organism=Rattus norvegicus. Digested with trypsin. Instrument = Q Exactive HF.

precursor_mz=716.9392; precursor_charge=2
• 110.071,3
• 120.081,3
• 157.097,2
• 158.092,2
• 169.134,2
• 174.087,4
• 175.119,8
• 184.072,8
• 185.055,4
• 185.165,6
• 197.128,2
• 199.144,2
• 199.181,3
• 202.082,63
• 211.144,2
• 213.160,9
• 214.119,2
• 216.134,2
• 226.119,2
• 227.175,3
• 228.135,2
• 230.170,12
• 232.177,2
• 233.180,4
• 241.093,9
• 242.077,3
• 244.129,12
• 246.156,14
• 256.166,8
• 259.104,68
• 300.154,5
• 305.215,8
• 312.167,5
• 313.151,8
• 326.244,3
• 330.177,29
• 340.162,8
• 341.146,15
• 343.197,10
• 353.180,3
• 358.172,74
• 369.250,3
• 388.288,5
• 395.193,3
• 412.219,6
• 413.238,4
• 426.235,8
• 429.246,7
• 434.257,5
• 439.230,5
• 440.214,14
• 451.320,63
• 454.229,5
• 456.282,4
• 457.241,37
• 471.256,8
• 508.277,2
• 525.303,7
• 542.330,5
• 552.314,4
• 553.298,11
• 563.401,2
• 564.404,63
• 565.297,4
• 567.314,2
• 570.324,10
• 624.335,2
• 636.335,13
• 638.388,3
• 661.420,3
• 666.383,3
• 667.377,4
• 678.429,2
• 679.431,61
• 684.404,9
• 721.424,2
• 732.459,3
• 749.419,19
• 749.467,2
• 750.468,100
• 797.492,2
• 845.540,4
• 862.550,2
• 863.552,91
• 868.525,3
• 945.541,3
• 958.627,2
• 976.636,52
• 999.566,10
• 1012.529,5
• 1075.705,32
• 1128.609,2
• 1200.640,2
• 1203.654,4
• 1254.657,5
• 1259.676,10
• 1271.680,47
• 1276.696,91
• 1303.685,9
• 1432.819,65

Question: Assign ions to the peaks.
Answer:
- internal GV, 157.10
- a2, 174.09
- b2-H2O, 184.07
- b2-NH3, 185.06
- internal VI-CO, 185.17
- internal VV, 199.14
- internal IL-CO, 199.18
- b2, 202.08
- internal VI, 213.16
- internal SGV-H2O, 226.12
- internal IL, 227.18
- b3-H2O, 241.09
- b3-NH3, 242.08
- internal SGV, 244.13
- internal GVV, 256.17
- b3, 259.10
- internal LAD, 300.15
- tag ion, 305.22
- internal VIL, 326.24
- a4, 330.18
- b4-H2O, 340.16
- b4-NH3, 341.15
- internal SGVV, 343.20
- b4, 358.17
- internal GVVI, 369.25
- internal ILAD, 413.24
- a5, 429.25
- b5-H2O, 439.23
- b5-NH3, 440.21
- y1, 451.32
- b5, 457.24
- a6, 542.33
- b6-H2O, 552.31
- b6-NH3, 553.30
- y2, 564.40
- b6, 570.32
- y3-H2O, 661.42
- b7-NH3, 666.38
- y3, 679.43
- y4-H2O, 732.46
- y4, 750.47
- y5-H2O, 845.54
- y5, 863.55
- y6-H2O, 958.63
- y6, 976.64
- y7, 1075.71

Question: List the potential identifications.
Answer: {"NSGVVILADLK[+304.2071]": "99%"}

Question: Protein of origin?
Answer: Copine-7 (Cpne7, H1UBN0), residues 277 to 287.

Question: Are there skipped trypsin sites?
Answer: Count: 0.

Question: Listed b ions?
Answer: b2, b3, b4, b5 and b6.

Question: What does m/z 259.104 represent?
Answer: The ion at m/z 259.104 is b3, corresponding to the first 3 residues (NSG), charge 1+.